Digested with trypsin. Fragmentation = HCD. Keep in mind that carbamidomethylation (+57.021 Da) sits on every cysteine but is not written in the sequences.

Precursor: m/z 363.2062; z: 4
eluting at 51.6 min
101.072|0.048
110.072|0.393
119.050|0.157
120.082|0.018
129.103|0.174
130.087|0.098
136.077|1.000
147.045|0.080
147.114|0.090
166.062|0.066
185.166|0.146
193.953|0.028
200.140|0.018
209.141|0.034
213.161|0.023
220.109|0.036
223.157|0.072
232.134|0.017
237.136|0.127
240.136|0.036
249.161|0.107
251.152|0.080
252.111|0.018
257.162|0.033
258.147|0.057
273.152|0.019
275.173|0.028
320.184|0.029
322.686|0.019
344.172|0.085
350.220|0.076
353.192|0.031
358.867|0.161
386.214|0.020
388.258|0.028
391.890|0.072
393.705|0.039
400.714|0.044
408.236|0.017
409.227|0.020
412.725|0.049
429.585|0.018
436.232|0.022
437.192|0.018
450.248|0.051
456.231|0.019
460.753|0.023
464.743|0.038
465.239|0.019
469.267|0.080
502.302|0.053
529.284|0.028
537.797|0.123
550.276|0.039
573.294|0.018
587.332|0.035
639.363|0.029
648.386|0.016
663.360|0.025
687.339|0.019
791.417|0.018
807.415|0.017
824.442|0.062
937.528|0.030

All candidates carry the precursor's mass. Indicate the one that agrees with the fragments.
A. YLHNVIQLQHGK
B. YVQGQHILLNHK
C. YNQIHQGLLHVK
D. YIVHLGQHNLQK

Choice D (YIVHLGQHNLQK). How many b and y ions does each candidate match? 4 for A, 2 for B, 2 for C and 15 for D.

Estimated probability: 99%
Identified fragments: 136.077 (immonium Y), 110.072 (immonium H), 129.103 (y1-H2O+), 358.867 (y9+++), 185.166 (internal IV-CO), 237.136 (internal VH), 537.797 (y9++), 249.161 (a2+), 130.087 (y1-NH3+), 147.114 (y1+), 469.267 (y8++), 251.152 (internal HL), 350.220 (internal IVH), 391.890 (y10+++), 223.157 (internal HL-CO), 824.442 (y7+), 258.147 (y2-NH3+), 502.302 (y4+), 412.725 (y7++), 101.072 (immonium Q), 587.332 (y10++), 209.141 (internal VH-CO), 257.162 (y2-H2O+), 937.528 (y8+), 320.184 (y5++), 639.363 (y5+), 529.284 (y9-NH3++), 388.258 (y3+), 275.173 (y2+), 460.753 (y8-NH3++), 213.161 (internal IV), 436.232 (internal HLGQ), 429.585 (y11+++), 437.192 (internal GQHN), 252.111 (internal HN), 807.415 (y7-NH3+)